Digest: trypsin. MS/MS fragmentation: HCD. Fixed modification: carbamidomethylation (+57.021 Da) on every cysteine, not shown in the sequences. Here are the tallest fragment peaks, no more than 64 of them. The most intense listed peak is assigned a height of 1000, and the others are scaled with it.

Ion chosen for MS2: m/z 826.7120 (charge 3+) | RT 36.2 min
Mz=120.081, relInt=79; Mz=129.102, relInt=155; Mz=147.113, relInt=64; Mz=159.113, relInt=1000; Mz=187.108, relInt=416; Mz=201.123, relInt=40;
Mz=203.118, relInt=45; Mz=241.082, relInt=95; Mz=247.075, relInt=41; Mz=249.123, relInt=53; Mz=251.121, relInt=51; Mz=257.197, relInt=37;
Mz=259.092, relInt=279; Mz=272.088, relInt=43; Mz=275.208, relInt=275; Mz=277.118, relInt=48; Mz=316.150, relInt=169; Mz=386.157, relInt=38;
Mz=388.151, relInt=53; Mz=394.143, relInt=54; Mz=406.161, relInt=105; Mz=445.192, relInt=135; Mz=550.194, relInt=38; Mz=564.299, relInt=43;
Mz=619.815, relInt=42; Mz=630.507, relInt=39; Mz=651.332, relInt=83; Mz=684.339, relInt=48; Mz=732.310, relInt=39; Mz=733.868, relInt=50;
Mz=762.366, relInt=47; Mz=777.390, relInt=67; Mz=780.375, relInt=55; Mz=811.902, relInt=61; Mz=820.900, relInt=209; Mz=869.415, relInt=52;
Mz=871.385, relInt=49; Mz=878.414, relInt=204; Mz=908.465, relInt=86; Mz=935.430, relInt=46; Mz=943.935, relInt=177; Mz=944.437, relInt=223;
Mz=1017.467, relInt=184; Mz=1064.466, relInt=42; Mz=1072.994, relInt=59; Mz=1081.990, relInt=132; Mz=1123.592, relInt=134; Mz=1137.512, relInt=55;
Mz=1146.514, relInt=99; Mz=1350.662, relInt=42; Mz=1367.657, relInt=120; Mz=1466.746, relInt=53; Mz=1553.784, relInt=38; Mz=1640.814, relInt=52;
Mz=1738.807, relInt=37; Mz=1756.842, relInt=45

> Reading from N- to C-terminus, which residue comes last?
Lysine, written K.

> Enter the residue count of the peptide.
The peptide is 22 residues long.

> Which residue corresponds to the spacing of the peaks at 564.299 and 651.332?
They sit 87.033 apart, and that matches serine (S) (residue mass 87.032).

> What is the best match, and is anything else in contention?
SVEEFMDSSVEDSKKESSSDKK
Confidence: 0.99

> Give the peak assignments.
120.08 -> F immonium | 129.10 -> y1-H2O | 147.11 -> y1 | 159.11 -> a2 | 187.11 -> b2 | 241.08 -> int(EE-H2O) | 247.08 -> int(MD) | 249.12 -> int(EF-CO) | 257.20 -> y2-H2O | 259.09 -> int(EE) | 275.21 -> y2 | 277.12 -> int(EF) | 316.15 -> b3 | 388.15 -> int(EEF-H2O) | 394.14 -> int(FMD) | 406.16 -> int(EEF) | 445.19 -> b4 | 564.30 -> y5 | 619.82 -> y11(2+) | 651.33 -> y6 | 684.34 -> y12(2+) | 733.87 -> y13(2+) | 762.37 -> y7-H2O | 777.39 -> y14(2+) | 780.38 -> y7 | 811.90 -> y15-H2O(2+) | 820.90 -> y15(2+) | 869.42 -> y16-H2O(2+) | 878.41 -> y16(2+) | 908.47 -> y8 | 935.43 -> y17-NH3(2+) | 943.94 -> y17(2+) | 944.44 -> y17(2+) isotope | 1017.47 -> y18(2+) | 1072.99 -> y19-H2O(2+) | 1081.99 -> y19(2+) | 1123.59 -> y10 | 1137.51 -> y20-H2O(2+) | 1146.51 -> y20(2+) | 1367.66 -> y12 | 1466.75 -> y13 | 1553.78 -> y14 | 1640.81 -> y15 | 1738.81 -> y16-NH3

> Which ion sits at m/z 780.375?
Identity of m/z 780.375: y7 - the last 7 residues (ESSSDKK), charge 1+.

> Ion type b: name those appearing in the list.
b2, b3 and b4.